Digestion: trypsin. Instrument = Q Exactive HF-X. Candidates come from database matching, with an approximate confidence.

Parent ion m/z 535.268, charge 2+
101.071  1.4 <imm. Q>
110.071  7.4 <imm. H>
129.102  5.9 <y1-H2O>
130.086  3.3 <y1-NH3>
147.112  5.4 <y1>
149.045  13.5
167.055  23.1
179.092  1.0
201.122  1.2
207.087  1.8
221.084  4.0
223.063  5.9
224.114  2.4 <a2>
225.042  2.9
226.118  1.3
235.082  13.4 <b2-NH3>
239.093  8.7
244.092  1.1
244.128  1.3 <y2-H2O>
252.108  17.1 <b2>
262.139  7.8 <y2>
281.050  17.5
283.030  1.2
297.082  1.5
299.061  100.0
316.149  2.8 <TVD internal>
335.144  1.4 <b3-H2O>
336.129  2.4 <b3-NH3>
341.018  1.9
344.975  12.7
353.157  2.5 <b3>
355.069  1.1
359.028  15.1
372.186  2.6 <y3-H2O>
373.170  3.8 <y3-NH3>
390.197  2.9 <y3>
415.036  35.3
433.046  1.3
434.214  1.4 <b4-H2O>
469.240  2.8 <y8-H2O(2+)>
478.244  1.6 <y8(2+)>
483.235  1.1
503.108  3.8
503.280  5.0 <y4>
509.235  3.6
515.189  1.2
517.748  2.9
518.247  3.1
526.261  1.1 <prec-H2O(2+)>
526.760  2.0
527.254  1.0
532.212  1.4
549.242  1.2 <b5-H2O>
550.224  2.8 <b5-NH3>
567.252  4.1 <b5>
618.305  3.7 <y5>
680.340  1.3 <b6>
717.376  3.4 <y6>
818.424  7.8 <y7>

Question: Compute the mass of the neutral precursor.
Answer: In daltons, 1068.521, from (m/z − 1.00728) × 2.

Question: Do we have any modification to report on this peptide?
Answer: The answer is no.

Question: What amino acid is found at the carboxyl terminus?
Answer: Lysine, K.

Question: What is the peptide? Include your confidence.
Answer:
  NHTVDIQDK (confidence 99%)

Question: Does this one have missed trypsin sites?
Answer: It has none.

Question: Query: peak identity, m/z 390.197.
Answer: The ion y3 accounts for m/z 390.197: the last 3 residues (QDK), charge 1+.

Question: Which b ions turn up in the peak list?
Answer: b2, b3, b5 and b6.